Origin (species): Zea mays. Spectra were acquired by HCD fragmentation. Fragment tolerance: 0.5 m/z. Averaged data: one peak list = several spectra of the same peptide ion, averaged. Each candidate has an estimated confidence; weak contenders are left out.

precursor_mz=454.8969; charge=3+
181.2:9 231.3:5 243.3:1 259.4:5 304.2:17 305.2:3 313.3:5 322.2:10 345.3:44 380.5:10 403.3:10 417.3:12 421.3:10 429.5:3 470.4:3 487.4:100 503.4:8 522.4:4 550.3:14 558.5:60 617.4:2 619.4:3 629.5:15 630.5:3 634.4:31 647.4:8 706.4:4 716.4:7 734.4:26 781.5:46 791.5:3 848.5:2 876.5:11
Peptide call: SPHAPDEAAAAVAR
Probability correct: 90%
Lower-ranked matches: none found
Chemical formula: C57H91N19O20
Calculated mass: 1361.6688 Da
Backbone bonds with an ion: 5 of 13
Order taken from the database: S1-H3, A4-E7, V12-R14
Annotated peaks:
ion	m/z
y(5)+	487.4
y(6)+	558.5
y(3)+	345.3
b(7)+	734.4
b(3)-H2O+	304.2
y(7)+	629.5
b(12)-H2O++	550.3
b(9)+	876.5
b(3)+	322.2
b(8)++	403.3
b(7)-H2O+	716.4
y(5)-NH3+	470.4
y(7)+ isotope	630.5